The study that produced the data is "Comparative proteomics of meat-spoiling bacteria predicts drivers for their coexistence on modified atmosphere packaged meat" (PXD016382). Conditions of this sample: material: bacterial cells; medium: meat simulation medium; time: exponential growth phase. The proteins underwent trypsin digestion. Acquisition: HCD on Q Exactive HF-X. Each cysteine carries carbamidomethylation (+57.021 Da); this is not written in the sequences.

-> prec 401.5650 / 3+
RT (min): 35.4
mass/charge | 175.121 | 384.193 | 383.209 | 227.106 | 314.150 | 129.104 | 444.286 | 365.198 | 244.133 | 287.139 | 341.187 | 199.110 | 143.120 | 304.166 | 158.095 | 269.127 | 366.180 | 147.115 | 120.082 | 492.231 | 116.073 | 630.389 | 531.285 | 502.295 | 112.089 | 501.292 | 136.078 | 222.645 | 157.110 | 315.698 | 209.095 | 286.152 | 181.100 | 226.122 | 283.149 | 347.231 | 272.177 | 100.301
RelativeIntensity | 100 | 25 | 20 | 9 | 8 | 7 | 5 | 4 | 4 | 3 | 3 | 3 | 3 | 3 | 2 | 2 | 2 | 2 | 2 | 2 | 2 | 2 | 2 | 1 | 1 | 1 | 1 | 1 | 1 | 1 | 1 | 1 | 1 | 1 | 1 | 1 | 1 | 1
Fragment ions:
* 147.115 = y1 +K
* 347.231 = y3 +SL
* 444.286 = y4 +P
* 222.645 = y4²⁺
* 531.285 = b5
* 129.104 = y1-H2O
Candidate: TSKDVLDPSLK
Confidence: 0.90
Modified residues: none | Formula: C52H91N13O19 | Precursor error: +14.7 ppm | Bonds covered: 4 of 10 | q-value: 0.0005 | Observed mass: 1201.673 Da | Order taken from the database: T1-V5, L6-D7, S9-L10